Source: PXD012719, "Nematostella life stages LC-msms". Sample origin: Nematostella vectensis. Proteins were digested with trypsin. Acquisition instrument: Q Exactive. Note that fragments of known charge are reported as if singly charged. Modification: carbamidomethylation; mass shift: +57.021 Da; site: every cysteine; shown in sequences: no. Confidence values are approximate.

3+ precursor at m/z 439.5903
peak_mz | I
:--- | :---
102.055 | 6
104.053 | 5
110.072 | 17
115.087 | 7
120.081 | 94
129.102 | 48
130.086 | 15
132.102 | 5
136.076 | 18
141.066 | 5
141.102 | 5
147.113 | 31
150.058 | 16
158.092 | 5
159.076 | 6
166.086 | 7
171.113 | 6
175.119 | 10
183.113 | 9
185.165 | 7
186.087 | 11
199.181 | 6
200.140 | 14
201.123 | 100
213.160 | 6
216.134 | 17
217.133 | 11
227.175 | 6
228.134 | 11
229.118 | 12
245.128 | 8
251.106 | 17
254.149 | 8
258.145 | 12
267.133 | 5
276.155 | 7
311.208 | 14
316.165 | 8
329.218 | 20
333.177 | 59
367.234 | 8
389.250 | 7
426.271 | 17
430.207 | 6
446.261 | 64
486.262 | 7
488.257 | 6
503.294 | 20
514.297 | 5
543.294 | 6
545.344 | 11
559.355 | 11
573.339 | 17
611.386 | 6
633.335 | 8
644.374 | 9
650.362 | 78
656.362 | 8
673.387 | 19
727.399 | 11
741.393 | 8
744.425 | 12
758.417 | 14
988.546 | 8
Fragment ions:
mz,ion
120.081,imm. F
446.261,y(4)
333.177,y(3)
129.102,y(1)-H2O
147.113,y(1)
329.218,b(3)
673.387,y(6)
216.134,b(2)
426.271,b(4)
573.339,b(5)
130.086,y(1)-NH3
200.140,int NI-CO
758.417,b(7)
311.208,b(3)-H2O
744.425,y(7)
258.145,y(2)-H2O
727.399,y(7)-NH3
228.134,int NI
217.133,int PF-CO
186.087,int AN
545.344,a(5)
644.374,b(6)
316.165,int PFA
656.362,y(6)-NH3
741.393,b(7)-NH3
988.546,y(9)
245.128,int PF
486.262,y(9)-NH3++
276.155,y(2)
543.294,int PFANI
430.207,int PFAN
102.055,imm. E
171.113,int LG
199.181,int IL-CO
227.175,int IL
158.092,int AN-CO
Sequence: SKIPFANILGEK (very high, 99%)
Mods: none; Molecular formula: C61H101N15O17; Precursor error: -0.7 ppm; Intensity explained: 60%; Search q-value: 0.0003